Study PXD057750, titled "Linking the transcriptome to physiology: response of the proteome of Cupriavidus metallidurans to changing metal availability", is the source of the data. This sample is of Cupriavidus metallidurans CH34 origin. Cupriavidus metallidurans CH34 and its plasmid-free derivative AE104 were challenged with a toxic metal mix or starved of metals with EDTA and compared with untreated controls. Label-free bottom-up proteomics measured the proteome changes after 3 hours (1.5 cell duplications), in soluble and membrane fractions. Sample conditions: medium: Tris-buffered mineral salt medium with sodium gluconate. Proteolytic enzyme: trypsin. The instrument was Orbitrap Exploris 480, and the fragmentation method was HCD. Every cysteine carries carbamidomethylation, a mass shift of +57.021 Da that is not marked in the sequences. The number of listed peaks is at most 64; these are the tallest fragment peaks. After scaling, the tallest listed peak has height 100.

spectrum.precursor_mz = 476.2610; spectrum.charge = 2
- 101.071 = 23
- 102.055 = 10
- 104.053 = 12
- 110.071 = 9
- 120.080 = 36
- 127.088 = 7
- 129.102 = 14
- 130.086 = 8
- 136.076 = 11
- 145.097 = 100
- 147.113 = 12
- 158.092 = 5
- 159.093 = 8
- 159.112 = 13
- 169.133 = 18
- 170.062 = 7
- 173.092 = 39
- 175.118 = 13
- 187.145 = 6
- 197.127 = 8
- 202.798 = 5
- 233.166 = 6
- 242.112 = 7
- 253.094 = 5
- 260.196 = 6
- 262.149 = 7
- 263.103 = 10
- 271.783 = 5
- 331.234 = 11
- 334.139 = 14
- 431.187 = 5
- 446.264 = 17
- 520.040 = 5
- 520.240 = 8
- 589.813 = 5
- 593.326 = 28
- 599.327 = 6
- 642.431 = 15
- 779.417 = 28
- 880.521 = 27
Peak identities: 147.113 (y1) | 260.196 (y2) | 331.234 (y3) | 446.264 (y4) | 593.326 (y5) | 779.417 (y7) | 173.092 (b2) | 129.102 (y1-H2O) | 130.086 (y1-NH3) | 242.112 (b3-H2O) | 145.097 (a2) | 263.103 (int(FD)) | 334.139 (int(FDA)) | 120.080 (imm. F)
Candidate: TASVFDALK
Confidence: 0.99
Molecular formula: C43H70N10O14
Error: +0.2 ppm
Backbone bonds with an ion: 6 of 8
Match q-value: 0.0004
Source protein: Adenylate kinase (adk, Q1LR08)
Protein's organism: Cupriavidus metallidurans
Neutral mass: 950.507 Da
Peptide ends: one end was not made by the enzyme